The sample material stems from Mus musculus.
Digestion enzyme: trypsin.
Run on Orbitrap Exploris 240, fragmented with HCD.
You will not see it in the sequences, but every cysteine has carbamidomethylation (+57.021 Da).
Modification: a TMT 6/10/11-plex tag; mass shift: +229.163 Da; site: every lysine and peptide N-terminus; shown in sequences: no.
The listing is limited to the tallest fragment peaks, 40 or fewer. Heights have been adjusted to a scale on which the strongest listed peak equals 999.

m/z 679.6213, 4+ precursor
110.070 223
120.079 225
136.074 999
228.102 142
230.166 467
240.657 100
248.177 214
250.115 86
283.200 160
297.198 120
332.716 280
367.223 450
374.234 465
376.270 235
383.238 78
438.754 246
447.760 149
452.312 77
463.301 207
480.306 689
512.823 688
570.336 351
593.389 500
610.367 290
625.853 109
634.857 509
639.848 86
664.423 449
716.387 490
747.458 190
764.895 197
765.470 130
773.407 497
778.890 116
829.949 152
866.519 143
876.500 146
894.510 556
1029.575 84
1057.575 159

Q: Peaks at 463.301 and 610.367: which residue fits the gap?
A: Observed difference: 147.066. Matching residue: phenylalanine (F). Residue mass: 147.068.

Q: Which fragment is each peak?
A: 376.27 (y(1) +K); 463.30 (y(2) +S); 610.37 (y(3) +F); 512.82 (y(5)^2+ +GK); 570.34 (y(6)^2+ +D); 634.86 (y(7)^2+ +E); 716.39 (y(8)^2+ +Y); 773.41 (y(9)^2+ +N); 829.95 (y(10)^2+ +L); 367.22 (b(1) +H); 480.31 (b(2) +I); 240.66 (b(2)^2+); 593.39 (b(3) +I); 297.20 (b(3)^2+); 664.42 (b(4) +A); 332.72 (b(4)^2+); 765.47 (b(5) +T); 383.24 (b(5)^2+); 894.51 (b(6) +E); 447.76 (b(6)^2+); 1057.58 (b(7) +Y); 625.85 (y(7)-H2O^2+); 764.90 (y(9)-NH3^2+); 747.46 (b(5)-H2O); 374.23 (b(5)-H2O^2+); 876.50 (b(6)-H2O); 438.75 (b(6)-H2O^2+); 452.31 (a(2)); 866.52 (a(6)); 1029.58 (a(7)); 110.07 (imm. H); 120.08 (imm. F); 136.07 (imm. Y); 230.17 (tag ion)

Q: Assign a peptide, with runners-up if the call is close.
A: HIIATEYLNYEDGKFSK (confidence 99%)

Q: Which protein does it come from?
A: Methionine--tRNA ligase, cytoplasmic (Mars1, Q68FL6), residues 582 to 598.

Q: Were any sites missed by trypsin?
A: Total missed: 1 (after K14).